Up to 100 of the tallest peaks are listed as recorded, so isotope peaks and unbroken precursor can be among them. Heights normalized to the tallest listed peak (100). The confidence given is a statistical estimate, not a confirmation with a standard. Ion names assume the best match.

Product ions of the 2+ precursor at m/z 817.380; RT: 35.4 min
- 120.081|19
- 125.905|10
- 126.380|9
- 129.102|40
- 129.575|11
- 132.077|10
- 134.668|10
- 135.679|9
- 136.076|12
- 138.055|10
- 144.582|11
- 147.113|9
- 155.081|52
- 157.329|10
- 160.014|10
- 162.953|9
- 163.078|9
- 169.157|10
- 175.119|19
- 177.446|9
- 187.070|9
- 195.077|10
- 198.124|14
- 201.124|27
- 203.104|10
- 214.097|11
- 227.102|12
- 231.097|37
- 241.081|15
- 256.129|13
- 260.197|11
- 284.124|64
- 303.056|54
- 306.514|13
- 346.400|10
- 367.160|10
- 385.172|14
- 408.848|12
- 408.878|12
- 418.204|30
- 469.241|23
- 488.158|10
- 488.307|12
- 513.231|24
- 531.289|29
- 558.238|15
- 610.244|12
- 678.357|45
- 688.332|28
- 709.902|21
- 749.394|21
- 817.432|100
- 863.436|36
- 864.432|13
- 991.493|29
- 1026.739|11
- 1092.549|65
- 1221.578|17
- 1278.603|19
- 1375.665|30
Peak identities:
| m/z | ion |
|---|---|
| 1092.55 | y9 |
| 284.12 | int EPG |
| 678.36 | y5 |
| 231.10 | a2 |
| 863.44 | y7 |
| 1375.67 | y12 |
| 418.20 | y3 |
| 991.49 | y8 |
| 531.29 | y4 |
| 688.33 | y12^2 |
| 513.23 | int PGETQ |
| 749.39 | y6 |
| 175.12 | y1 |
| 120.08 | immonium F |
| 1278.60 | y11 |
| 1221.58 | y10 |
| 241.08 | b2-H2O |
| 385.17 | int PGET |
| 864.43 | y7 M+1 |
Top candidate: EEPGETQNAFLNER
Confidence in the match: high, 99%
Modifications: none
Elemental formula: C68H104N20O27
Calculated monoisotopic mass: 1632.7380 Da
Backbone bonds with an ion: 11 of 13
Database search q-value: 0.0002
Organism: Homo sapiens

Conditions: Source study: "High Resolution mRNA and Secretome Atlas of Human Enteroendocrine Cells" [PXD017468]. Sample species: Homo sapiens. Human gut organoids were induced to form enteroendocrine cells by transient NEUROG3 expression to map the hormones and peptides these cells secrete. Conditioned media from forskolin-stimulated organoids were split by a 10 kDa filter, and the endogenous peptide filtrate was analysed by LC-MS. Ileal enteroendocrine organoid secretomes are compared with control organoids in triplicate. Recorded for this sample: material: organoid conditioned medium; treatment: forskolin; dose: 10 µM; time: 24 h secretion after 5 days differentiation; extract: 10 kDa filtrate, endogenous peptides. Enzyme: trypsin. The mass spectrometer used was Q Exactive HF, with HCD as the fragmentation method.